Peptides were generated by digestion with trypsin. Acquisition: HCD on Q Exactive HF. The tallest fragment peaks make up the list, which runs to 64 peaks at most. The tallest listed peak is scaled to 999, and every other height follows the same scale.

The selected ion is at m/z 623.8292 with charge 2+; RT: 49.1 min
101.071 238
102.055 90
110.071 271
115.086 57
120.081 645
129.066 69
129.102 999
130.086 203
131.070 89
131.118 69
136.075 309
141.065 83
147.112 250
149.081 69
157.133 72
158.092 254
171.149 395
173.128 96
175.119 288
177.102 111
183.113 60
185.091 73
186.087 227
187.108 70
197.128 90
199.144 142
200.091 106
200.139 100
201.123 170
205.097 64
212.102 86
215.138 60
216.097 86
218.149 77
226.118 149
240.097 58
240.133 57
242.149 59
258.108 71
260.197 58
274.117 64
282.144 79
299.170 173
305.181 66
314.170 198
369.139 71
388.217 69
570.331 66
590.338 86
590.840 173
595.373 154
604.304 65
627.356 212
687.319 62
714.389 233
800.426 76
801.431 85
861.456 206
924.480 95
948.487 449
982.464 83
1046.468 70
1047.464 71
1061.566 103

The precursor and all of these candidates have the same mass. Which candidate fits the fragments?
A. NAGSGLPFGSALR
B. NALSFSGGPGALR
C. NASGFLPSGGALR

B, NALSFSGGPGALR. How many b and y ions does each candidate match? 3 for A, 9 for B and 3 for C.

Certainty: 99%
Fragment annotation: y1 +R at 175.12, y6 at 570.33, y7 +G at 627.36, y8 +S at 714.39, y9 +F at 861.46, y10 +S at 948.49, y11 +L at 1061.57, b2 +NA at 186.09, b3 +L at 299.17, b3-17 at 282.14, a2 at 158.09, internal GGP at 212.10, internal PGA at 226.12, internal GAL at 242.15, immonium F at 120.08